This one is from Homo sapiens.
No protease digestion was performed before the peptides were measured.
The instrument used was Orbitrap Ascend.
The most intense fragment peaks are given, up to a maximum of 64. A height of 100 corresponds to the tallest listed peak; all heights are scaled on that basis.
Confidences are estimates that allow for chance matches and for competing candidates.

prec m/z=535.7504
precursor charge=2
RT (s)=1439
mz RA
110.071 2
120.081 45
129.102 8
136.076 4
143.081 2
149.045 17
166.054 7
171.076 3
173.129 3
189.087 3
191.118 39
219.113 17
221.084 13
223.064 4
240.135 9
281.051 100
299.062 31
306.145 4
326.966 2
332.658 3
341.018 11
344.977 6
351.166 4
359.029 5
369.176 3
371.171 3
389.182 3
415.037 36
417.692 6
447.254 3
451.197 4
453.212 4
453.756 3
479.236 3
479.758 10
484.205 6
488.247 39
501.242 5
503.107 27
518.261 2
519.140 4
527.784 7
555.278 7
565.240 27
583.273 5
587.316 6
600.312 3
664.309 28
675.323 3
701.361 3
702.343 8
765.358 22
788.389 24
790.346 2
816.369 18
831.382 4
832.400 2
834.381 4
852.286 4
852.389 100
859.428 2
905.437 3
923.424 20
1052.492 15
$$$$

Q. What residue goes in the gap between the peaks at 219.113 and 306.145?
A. The spacing comes out at 87.032. That corresponds to serine (S), residue mass 87.032.

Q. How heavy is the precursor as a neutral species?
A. Multiplying (m/z − 1.00728) by 2 gives a neutral mass of 1069.486 Da.

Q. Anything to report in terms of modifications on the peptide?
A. Yes. On the peptide: oxidation on M9.

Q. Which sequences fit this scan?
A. FASTVNREM[+15.9949]
Estimated confidence: very strong, 99%
Other contenders: -

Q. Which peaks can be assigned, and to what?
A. 852.389 (y7), 120.081 (immonium F), 191.118 (a2), 488.247 (b5-H2O), 664.309 (y5), 565.240 (y4), 788.389 (y7-CH4SO), 765.358 (y6), 923.424 (y8), 219.113 (b2), 166.054 (y1), 417.692 (y7-H2O++), 501.242 (y4-CH4SO), 306.145 (b3), 453.212 (y8-H2O++), 834.381 (y7-H2O), 451.197 (y3), 701.361 (y6-CH4SO), 389.182 (b4-H2O), 171.076 (int ST-H2O), 189.087 (int ST), 600.312 (y5-CH4SO), 332.658 (y5++), 859.428 (y8-CH4SO)

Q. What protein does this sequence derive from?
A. TBC1 domain family member 2B (TBC1D2B, Q9UPU7), residues 641 to 649.